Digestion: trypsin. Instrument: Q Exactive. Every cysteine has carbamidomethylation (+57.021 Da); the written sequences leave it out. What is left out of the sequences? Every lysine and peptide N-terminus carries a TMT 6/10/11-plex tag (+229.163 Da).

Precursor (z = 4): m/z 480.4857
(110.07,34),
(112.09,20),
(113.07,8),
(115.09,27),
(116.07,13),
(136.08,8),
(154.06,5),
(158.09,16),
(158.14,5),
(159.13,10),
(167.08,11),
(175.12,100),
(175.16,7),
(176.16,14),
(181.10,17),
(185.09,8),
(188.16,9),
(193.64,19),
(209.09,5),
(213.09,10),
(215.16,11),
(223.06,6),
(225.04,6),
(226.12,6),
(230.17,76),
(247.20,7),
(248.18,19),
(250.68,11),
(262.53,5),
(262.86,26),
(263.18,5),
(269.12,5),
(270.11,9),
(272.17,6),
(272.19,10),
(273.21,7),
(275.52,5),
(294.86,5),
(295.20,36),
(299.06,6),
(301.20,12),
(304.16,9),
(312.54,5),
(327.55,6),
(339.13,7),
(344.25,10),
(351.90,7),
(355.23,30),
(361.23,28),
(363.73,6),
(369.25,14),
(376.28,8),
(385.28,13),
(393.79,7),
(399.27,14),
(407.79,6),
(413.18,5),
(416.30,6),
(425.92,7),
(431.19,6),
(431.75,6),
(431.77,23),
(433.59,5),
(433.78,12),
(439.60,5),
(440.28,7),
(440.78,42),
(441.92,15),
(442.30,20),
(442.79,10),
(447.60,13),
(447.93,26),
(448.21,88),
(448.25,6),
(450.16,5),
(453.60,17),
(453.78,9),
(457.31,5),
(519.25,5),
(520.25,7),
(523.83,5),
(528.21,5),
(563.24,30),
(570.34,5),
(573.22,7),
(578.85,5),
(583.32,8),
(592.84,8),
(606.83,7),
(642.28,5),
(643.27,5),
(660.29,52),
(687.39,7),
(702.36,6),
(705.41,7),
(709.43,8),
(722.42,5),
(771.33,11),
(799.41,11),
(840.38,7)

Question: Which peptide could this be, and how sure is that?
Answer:
1) RAKS[+79.9663]PT[+79.9663]PDGSER (99%)

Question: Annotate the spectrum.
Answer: 175.12 y1 | 304.16 y2 | 448.21 y4 | 563.24 y5 | 660.29 y6 | 193.64 b1²⁺ | 457.31 b2 | 407.79 b3²⁺ | 272.19 b3³⁺ | 158.09 y1-NH3 | 431.19 y4-NH3 | 642.28 y6-H2O | 643.27 y6-NH3 | 840.38 y8-H3PO4 | 440.28 b2-NH3 | 399.27 b3-NH3²⁺ | 442.30 b4-H3PO4²⁺ | 270.11 internal PDG | 112.09 immonium R-NH3 | 230.17 whole tag

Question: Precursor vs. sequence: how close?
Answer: The error is +1.1 ppm, given a calculated m/z of 480.4852.